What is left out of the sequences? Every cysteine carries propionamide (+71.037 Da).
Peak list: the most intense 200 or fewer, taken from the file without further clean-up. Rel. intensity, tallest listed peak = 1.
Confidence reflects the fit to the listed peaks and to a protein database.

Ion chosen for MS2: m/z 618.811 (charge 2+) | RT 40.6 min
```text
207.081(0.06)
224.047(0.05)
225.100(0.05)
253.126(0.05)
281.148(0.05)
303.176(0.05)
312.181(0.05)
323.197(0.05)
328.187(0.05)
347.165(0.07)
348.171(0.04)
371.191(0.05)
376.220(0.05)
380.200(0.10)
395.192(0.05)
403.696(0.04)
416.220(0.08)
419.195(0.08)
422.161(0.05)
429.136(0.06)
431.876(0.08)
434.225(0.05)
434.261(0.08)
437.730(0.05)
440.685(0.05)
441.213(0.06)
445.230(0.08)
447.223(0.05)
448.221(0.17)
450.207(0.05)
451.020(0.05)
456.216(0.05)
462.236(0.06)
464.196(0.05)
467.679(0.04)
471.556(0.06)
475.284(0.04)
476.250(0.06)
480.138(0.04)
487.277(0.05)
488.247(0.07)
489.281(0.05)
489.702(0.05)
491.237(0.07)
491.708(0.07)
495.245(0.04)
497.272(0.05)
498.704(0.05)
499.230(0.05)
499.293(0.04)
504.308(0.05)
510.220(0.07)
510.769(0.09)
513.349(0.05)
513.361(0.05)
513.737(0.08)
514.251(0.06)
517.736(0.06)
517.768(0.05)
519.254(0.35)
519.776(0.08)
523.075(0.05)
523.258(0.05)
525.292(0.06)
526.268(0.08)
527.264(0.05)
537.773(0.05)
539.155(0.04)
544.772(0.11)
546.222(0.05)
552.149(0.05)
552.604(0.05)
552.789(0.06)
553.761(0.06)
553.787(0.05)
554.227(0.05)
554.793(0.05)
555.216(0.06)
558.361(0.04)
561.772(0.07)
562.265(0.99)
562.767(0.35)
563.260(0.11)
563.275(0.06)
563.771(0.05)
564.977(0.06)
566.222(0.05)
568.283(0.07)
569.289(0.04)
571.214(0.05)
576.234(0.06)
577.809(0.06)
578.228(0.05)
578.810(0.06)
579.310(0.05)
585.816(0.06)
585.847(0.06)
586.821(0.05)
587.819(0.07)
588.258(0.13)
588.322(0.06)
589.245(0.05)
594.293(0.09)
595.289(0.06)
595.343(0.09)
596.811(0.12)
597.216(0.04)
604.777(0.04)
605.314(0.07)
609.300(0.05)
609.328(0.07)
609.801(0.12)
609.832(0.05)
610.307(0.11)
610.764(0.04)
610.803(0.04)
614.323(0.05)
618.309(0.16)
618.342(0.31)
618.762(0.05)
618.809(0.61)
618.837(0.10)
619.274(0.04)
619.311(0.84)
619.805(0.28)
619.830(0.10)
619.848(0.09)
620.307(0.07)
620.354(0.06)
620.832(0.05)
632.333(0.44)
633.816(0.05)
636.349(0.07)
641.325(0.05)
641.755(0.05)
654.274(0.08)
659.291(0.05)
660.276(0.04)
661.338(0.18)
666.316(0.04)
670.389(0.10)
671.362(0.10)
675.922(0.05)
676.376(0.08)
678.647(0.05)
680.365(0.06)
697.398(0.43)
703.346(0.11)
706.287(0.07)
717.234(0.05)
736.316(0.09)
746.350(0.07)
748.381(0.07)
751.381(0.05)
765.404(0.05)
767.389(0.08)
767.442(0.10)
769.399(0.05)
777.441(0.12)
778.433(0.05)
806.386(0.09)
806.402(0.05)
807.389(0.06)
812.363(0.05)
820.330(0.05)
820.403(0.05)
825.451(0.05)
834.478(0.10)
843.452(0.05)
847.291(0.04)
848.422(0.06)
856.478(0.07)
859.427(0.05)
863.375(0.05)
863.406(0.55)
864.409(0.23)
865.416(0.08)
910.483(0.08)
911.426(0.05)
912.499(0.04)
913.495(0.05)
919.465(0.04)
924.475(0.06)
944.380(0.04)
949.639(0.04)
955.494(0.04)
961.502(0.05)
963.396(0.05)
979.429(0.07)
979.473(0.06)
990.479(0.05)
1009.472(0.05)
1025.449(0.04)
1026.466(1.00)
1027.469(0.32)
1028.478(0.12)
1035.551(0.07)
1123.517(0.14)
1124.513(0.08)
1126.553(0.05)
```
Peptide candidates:
1. LPYGCLATGDR (prob. 99%)
Modified residues: only the fixed ones
Elemental formula: C53H85N15O17S
Matched intensity: 38%
Backbone bonds with an ion: 8 of 10
Species: Homo sapiens
Precursor neutral mass: 1235.607 Da
Order taken from the database: G9-R11
Peak identities: 347.165 y_3, 448.221 y_4, 519.254 y_5, 632.333 y_6, 806.386 y_7, 403.696 y_7 2+, 863.406 y_8, 1026.466 y_9, 513.737 y_9 2+, 1123.517 y_10, 562.265 y_10 2+, 614.323 y_6-H2O, 553.761 y_10-NH3 2+, 609.801 p-H2O 2+, 618.809 p 2+, 562.767 y_10 2+ M+1, 610.307 p-H2O 2+ M+1, 610.803 p-H2O 2+ M+2, 619.311 p 2+ M+1, 807.389 y_7 M+1, 864.409 y_8 M+1, 865.416 y_8 M+2, 1027.469 y_9 M+1, 1028.478 y_9 M+2, 1124.513 y_10 M+1

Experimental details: The biological source of the sample is Homo sapiens. Recorded for this sample: material: cerebral cortex; clinical group: Alzheimer disease; extract: sarkosyl-insoluble fraction. Peptides were produced with trypsin as the protease. MS instrument: timsTOF Pro.